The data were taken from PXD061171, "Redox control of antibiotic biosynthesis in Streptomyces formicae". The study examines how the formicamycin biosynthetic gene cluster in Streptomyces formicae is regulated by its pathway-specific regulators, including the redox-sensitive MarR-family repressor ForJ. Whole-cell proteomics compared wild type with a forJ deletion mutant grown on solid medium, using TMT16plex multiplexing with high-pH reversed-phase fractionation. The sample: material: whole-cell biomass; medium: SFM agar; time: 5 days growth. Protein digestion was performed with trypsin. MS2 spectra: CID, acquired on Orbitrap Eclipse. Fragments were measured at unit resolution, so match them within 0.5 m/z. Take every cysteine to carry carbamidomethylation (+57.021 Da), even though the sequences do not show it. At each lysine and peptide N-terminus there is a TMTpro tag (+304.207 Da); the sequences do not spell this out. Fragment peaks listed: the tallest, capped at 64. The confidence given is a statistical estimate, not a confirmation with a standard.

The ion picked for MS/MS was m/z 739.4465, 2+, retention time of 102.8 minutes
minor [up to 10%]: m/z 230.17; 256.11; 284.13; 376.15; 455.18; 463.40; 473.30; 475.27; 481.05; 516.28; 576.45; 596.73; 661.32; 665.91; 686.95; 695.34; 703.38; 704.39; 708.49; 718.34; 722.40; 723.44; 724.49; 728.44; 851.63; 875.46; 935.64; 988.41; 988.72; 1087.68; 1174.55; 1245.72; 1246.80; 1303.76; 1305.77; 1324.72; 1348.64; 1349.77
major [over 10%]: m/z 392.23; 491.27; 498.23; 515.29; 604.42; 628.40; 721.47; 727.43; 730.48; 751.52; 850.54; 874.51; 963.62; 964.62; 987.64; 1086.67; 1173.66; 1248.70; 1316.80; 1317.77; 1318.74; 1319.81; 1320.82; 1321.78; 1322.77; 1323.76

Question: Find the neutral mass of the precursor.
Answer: 1476.878 Da, which is the difference m/z − 1.00728 multiplied by 2.

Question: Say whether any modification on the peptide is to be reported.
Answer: Nope.

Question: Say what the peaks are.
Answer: 392.23 -> b1; 463.40 -> a2; 473.30 -> b2-H2O; 491.27 -> b2; 498.23 -> y4-NH3; 515.29 -> y4; 516.28 -> y4 13C; 576.45 -> a3; 604.42 -> b3; 628.40 -> y5; 727.43 -> y6; 728.44 -> y6 13C; 730.48 -> parent-H2O++; 751.52 -> b4; 850.54 -> b5; 851.63 -> b5 13C; 874.51 -> y7; 875.46 -> y7 13C; 935.64 -> a6; 963.62 -> b6; 964.62 -> b6 13C; 987.64 -> y8; 1086.67 -> y9; 1087.68 -> y9 13C; 1246.80 -> b8; 1303.76 -> b9

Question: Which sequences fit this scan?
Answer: SVLFVIPWGR (0.99)